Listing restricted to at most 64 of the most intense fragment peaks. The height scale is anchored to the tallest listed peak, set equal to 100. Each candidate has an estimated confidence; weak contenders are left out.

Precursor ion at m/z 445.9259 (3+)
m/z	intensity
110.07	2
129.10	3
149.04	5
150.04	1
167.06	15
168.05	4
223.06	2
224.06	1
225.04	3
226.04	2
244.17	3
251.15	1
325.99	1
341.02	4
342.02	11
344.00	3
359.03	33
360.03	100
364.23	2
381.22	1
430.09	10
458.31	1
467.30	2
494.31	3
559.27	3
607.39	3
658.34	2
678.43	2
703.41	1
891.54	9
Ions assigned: 110.07 imm H | 129.10 y1-18 | 244.17 y2 | 381.22 y3 | 494.31 y4 | 559.27 b5 | 607.39 y5 | 658.34 b6 | 678.43 y6
Likeliest peptide: DKSIDVAILHPK
P(correct): 90%
Modified residues: none | Mass error: +0.1 ppm | Matched intensity: 9% | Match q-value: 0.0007 | Protein's organism: Candidatus Nitrosocaldus | Neutral mass: 1334.756 Da

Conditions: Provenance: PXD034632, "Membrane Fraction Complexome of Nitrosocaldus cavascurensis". Sample origin: Candidatus Nitrosocaldus cavascurensis. Sample details: material: cell membrane fraction; medium: freshwater medium with 1 mM ammonium chloride and 1 mM pyruvate; setting: bioreactor batch culture at 68 °C, pH 7.0; extract: n-dodecyl-beta-D-maltoside solubilized membrane proteins, blue-native PAGE gel bands. Protease for the digest: trypsin. Measured on Q Exactive HF. Peaks come from MaxQuant's processed lists, in which most multiply charged fragments are given as 1+.